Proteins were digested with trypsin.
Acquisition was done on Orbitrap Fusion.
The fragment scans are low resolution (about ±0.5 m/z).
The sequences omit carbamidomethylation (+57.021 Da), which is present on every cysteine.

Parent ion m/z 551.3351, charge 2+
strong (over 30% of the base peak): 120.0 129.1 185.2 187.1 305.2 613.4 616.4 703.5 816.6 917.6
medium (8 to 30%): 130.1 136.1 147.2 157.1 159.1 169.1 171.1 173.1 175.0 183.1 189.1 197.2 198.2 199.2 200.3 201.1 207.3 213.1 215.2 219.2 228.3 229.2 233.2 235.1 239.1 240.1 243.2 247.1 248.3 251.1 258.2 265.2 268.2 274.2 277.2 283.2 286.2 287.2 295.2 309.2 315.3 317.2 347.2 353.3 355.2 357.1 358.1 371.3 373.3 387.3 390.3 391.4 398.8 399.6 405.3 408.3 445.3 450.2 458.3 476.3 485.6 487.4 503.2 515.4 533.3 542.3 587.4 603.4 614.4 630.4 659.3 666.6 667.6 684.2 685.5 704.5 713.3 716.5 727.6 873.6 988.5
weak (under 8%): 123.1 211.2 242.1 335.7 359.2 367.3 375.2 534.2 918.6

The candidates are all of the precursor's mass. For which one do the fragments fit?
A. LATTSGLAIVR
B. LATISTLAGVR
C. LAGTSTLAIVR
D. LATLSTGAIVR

LATLSTGAIVR, candidate D. Counting the matched b and y ions gives 11 for A, 15 for B, 9 for C and 17 for D.

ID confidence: 99%
Peak labels: y2 (274.2); y3 (387.3); y4 (458.3); y5 (515.4); y6 (616.4); y7 (703.5); y8 (816.6); y9 (917.6); y10 (988.5); b2 (185.2); b3 (286.2); b6 (587.4); b3-H2O (268.2); a3 (258.2); a4 (371.3); y1-H2O or a2 (157.1); y7 isotope (704.5); y9 isotope (918.6)